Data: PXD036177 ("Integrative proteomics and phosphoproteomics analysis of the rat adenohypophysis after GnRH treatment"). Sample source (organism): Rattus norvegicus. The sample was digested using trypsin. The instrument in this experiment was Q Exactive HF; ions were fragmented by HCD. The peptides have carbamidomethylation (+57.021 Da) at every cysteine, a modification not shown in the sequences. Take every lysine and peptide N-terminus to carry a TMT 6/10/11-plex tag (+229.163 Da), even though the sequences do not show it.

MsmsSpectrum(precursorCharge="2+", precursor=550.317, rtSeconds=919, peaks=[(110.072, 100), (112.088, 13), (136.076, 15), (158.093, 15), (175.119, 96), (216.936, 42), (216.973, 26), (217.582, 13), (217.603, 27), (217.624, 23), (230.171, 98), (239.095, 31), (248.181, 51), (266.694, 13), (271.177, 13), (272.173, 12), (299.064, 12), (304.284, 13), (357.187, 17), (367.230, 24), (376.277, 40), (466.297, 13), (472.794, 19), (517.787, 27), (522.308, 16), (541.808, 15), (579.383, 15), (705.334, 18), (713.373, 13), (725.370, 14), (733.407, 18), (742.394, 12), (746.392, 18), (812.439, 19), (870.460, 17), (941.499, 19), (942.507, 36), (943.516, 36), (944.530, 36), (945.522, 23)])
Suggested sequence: HCVSVLR
Match confidence: 0.90
Chemical formula: C44[13C]4H83N14[15N]O12S | Monoisotopic mass: 1098.6171 Da | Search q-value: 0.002 | From protein: Lethal(2) giant larvae protein homolog 1 (Llgl1, Q8K4K5) | Species: Rattus norvegicus | Measured neutral mass: 1098.619 Da | Stretches of unproven order: C2-S4
Ion assignments: 110.072 = imm. H; 112.088 = imm. R-NH3; 158.093 = y1-NH3; 175.119 = y1; 230.171 = intact tag; 271.177 = y2-NH3; 357.187 = b4^2; 367.230 = b1; 541.808 = prec-NH3^2; 713.373 = b4; 733.407 = y6; 812.439 = b5